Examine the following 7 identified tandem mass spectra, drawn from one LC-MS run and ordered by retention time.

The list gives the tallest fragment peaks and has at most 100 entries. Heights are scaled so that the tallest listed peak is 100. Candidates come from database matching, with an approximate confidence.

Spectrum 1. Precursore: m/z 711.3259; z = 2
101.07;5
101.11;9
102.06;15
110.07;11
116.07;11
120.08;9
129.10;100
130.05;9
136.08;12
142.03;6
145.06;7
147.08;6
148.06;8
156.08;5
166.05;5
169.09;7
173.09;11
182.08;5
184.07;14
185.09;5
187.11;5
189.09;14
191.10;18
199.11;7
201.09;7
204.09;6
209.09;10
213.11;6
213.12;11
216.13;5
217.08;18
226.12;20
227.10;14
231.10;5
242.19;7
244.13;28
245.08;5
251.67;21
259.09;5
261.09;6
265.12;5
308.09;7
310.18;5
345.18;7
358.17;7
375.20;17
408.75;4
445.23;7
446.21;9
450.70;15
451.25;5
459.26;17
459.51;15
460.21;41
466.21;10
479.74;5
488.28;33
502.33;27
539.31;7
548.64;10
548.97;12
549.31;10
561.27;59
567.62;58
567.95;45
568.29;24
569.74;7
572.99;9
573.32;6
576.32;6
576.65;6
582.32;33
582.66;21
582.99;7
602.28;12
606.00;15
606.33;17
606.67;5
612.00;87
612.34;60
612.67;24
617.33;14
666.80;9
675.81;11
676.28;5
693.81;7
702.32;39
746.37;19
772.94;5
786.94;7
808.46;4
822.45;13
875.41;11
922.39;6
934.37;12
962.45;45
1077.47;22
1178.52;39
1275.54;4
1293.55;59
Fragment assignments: 375.20 y3+, 488.28 y4+, 617.33 y5+, 746.37 y6+, 875.41 y7+, 962.45 y8+, 1077.47 y9+, 1178.52 y10+, 1293.55 y11+, 244.13 b2+, 345.18 b3+, 460.21 b4+, 676.28 b6+, 934.37 b8+, 602.28 b10++, 666.80 b11++, 201.09 y2-H2O+, 358.17 y3-NH3+, 1275.54 y11-H2O+, 226.12 b2-H2O+, 227.10 b2-NH3+, 101.11 a1+, 216.13 a2+, 702.32 p-H2O++, 102.06 imm E
Proposed peptide: KDTDSEEEIREA - confident, 99%
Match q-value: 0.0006; Order not fixed by the main ion series: none

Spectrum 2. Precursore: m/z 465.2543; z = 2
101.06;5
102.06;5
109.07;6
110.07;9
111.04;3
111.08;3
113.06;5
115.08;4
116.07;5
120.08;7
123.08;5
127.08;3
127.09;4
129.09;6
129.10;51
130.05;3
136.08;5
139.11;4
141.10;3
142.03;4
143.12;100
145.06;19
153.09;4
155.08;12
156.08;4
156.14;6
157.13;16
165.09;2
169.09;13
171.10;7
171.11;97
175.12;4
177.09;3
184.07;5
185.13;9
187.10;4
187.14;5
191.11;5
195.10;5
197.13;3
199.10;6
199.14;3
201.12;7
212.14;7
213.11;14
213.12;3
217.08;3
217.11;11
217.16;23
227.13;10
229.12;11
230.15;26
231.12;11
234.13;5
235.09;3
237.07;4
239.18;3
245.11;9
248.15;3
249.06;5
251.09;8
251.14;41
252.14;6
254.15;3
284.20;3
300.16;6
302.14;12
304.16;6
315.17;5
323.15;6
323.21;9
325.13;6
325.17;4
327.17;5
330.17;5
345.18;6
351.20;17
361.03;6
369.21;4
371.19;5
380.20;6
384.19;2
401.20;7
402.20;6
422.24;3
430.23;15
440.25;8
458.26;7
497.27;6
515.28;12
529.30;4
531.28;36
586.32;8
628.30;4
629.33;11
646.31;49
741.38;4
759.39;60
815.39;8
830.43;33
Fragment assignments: 245.11 y2+, 302.14 y3+, 430.23 y4+, 531.28 y5+, 646.31 y6+, 759.39 y7+, 380.20 y7++, 830.43 y8+, 171.11 b2+, 284.20 b3+, 130.05 y1-H2O+, 628.30 y6-H2O+, 741.38 y7-H2O+, 371.19 y7-H2O++, 143.12 a2+, 127.09 internal GP-CO, 155.08 internal GP, 157.13 internal AL-CO, 185.13 internal AL, 201.12 internal LD-CO, 212.14 internal TK-H2O, 217.08 internal DT, 229.12 internal LD, 230.15 internal TK, 300.16 internal ALD, 327.17 internal DTK-H2O, 330.17 internal LDT, 345.18 internal DTK, 401.20 internal ALDT, 402.20 internal DTKG, 458.26 internal LDTK, 102.06 imm E
Proposed peptide: VALDTKGPE - confident, 99%
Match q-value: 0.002; Order not fixed by the main ion series: P8-E9

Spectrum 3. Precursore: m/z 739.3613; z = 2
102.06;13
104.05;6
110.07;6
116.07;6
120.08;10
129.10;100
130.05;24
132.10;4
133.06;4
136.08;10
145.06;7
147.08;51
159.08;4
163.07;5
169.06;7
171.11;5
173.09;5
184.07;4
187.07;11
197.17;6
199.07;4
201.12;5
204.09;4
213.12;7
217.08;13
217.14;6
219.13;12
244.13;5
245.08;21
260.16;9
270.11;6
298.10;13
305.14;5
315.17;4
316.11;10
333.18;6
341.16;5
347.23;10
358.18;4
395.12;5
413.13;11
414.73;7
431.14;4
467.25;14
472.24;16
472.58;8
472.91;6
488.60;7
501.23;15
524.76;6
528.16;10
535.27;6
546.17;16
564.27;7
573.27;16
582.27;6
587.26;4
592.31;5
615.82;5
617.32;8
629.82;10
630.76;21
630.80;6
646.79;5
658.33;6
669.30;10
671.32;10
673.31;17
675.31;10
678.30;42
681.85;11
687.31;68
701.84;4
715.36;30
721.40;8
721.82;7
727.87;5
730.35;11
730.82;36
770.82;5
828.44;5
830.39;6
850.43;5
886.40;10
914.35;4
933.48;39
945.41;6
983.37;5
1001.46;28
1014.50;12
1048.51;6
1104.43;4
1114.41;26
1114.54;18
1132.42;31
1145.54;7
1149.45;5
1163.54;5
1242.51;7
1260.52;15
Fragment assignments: 163.07 y2+, 333.18 y4+, 592.31 y6+, 617.32 y12++, 681.85 y13++, 245.08 b2+, 316.11 b3+, 886.40 b8+, 1014.50 b9+, 1145.54 b10+, 573.27 b10++, 629.82 b11++, 658.33 b12++, 701.84 b13++, 145.06 y2-H2O+, 315.17 y4-H2O+, 298.10 b3-H2O+, 413.13 b4-NH3+, 564.27 b10-H2O++, 217.08 a2+, 730.35 p-H2O++, 102.06 imm E, 104.05 imm M
Proposed peptide: DEANQRATKMLGSG - confident, 99%
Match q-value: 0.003; Order not fixed by the main ion series: N4-T8
Looks chimeric with: EGEDDPDRSMKLS (2+), giving 187.07 b2+, 219.13 y2+, 347.23 y3+, 431.14 b4+, 546.17 b5+, 721.40 y6+, 914.35 b8+, 933.48 y8+, 1048.51 y9+, 1132.42 b10+, 1163.54 y10+, 1260.52 b11+

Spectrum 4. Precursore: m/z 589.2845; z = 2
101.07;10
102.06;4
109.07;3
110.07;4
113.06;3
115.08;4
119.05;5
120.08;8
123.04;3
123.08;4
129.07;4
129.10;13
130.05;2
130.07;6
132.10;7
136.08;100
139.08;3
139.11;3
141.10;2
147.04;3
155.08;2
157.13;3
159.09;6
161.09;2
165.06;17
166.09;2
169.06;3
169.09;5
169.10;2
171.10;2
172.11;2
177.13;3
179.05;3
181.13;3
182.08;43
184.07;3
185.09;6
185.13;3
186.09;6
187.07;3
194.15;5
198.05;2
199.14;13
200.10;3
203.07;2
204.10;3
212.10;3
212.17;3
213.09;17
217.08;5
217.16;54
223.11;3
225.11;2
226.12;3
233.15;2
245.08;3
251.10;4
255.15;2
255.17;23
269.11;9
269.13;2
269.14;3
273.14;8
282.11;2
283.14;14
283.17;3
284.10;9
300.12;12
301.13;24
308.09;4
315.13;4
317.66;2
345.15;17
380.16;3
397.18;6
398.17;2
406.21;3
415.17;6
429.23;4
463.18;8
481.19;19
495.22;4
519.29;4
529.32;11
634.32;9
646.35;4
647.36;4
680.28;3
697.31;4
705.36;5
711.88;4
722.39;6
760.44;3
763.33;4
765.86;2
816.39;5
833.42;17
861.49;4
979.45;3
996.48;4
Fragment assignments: 182.08 y1+, 345.15 y2+, 406.21 b3+, 519.29 b4+, 634.32 b5+, 317.66 b5++, 705.36 b6+, 833.42 b7+, 996.48 b8+, 226.12 b2-NH3+, 816.39 b7-NH3+, 979.45 b8-NH3+, 315.13 internal DAQ, 101.07 imm Q, 136.08 imm Y
Proposed peptide: KNYLDAQYY - confident, 99%
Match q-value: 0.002; Order not fixed by the main ion series: K1-Y3

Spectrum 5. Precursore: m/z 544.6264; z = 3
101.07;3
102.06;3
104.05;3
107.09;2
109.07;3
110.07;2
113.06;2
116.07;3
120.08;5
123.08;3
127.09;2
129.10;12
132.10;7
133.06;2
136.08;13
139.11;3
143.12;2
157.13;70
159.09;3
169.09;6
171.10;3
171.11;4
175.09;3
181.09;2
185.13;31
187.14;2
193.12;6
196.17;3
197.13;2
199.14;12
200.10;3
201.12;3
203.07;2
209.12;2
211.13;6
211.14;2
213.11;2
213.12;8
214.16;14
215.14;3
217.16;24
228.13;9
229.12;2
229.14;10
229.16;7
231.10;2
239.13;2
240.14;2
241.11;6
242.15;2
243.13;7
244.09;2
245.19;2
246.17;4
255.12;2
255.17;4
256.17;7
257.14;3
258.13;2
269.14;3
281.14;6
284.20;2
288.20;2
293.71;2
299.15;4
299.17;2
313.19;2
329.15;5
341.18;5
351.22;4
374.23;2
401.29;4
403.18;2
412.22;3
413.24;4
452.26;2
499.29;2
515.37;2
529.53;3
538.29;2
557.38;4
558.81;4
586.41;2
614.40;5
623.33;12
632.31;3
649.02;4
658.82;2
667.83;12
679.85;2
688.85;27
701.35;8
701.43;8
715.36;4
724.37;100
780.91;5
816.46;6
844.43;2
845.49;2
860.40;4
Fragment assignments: 132.10 y1+, 288.20 y2+, 401.29 y3+, 557.38 y5+, 614.40 y6+, 701.43 y7+, 351.22 y7++, 845.49 y9+, 558.81 y11++, 623.33 y12++, 688.85 y13++, 724.37 y14++, 780.91 y15++, 185.13 b2+, 256.17 b3+, 679.85 y13-H2O++, 715.36 y14-H2O++, 157.13 a2+, 102.06 imm E, 104.05 imm M
Proposed peptide: ALAMERDGSSGGVIRL - confident, 99%
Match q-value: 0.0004; Order not fixed by the main ion series: R6-D7, G8-S9, G12-V13
Looks chimeric with: KEQISDIDDAVRKL (3+), giving 499.29 b4+, 515.37 y4+, 586.41 y5+, 701.35 b6+, 816.46 y7+

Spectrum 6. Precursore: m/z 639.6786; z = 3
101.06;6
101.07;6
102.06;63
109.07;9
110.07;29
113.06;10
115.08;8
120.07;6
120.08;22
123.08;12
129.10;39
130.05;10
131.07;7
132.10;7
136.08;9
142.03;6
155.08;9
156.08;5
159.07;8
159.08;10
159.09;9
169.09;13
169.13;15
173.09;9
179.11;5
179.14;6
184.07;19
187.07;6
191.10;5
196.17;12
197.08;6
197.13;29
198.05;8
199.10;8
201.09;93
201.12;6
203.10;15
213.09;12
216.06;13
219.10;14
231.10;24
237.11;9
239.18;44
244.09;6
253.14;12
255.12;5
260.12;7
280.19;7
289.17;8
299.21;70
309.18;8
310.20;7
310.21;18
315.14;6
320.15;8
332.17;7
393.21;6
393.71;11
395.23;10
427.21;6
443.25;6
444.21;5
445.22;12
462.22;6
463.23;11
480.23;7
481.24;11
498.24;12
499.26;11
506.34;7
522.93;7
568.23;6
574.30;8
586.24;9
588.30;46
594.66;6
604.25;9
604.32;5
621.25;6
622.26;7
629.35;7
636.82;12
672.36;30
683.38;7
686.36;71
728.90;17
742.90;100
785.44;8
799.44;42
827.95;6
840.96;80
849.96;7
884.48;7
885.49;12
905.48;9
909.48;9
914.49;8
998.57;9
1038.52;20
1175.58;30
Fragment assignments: 219.10 y2+, 320.15 y3+, 244.09 b2+, 683.38 b6+, 909.48 b8+, 1038.52 b9+, 1175.58 b10+, 588.30 b10++, 636.82 b11++, 686.36 b12++, 742.90 b13++, 799.44 b14++, 849.96 b15++, 914.49 b16++, 201.09 y2-H2O+, 840.96 b15-H2O++, 905.48 b16-H2O++, 310.21 internal PVL, 463.23 internal EHPV, 102.06 imm E, 110.07 imm H
Proposed peptide: NELRVAPEEHPVLLTEA - confident, 99%
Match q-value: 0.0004; Order not fixed by the main ion series: N1-E2, L3-A6, P7-E8

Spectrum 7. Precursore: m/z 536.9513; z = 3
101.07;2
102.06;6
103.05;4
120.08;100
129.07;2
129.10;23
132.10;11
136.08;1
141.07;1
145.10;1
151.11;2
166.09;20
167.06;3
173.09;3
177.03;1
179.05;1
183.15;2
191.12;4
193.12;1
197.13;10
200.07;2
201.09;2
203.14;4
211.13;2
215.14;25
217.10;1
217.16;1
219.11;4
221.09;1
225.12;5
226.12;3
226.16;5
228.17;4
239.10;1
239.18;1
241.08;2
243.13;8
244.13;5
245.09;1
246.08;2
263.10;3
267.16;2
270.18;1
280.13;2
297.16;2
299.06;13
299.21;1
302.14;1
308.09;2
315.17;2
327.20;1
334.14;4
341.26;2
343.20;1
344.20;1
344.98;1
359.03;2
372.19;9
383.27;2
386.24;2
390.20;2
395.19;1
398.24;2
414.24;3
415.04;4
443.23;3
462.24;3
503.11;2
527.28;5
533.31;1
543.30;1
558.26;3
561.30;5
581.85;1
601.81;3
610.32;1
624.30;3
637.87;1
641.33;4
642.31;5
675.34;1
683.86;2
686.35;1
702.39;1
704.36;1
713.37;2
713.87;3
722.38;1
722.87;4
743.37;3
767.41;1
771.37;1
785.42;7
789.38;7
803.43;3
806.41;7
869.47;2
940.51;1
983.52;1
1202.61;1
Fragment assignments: 166.09 y1+, 280.13 y2+, 806.41 y7+, 610.32 y11++, 683.86 y12++, 243.13 b2+, 390.20 b3+, 704.36 b6+, 803.43 b7+, 722.38 b13++, 263.10 y2-NH3+, 789.38 y7-NH3+, 395.19 y7-NH3++, 1202.61 y11-NH3+, 601.81 y11-NH3++, 675.34 y12-NH3++, 225.12 b2-H2O+, 372.19 b3-H2O+, 443.23 b4-H2O+, 558.26 b5-H2O+, 686.35 b6-H2O+, 785.42 b7-H2O+, 713.37 b13-H2O++, 713.87 b13-NH3++, 102.06 a1+, 215.14 a2+, 145.10 internal TA-CO, 173.09 internal TA, 191.12 internal FA-CO, 197.13 internal VP, 201.09 internal AE, 219.11 internal FA, 226.16 internal PK, 228.17 internal KV, 244.13 internal DK, 302.14 internal TAE, 315.17 internal ADK, 327.20 internal PKT, 334.14 internal FAD, 343.20 internal DKV, 398.24 internal PKTA, 414.24 internal ADKV, 462.24 internal FADK, 527.28 internal PKTAE, 641.33 internal PKTAEN, 120.08 imm F
Proposed peptide: ELFADKVPKTAENF - probable, 90%
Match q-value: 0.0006; Order not fixed by the main ion series: E1-L2, A4-K6, P8-E12

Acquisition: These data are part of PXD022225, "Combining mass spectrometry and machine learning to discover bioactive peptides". The sample material stems from Mus musculus. The spectra come from peptides that were not subjected to protease digestion. Fragmentation mode: HCD.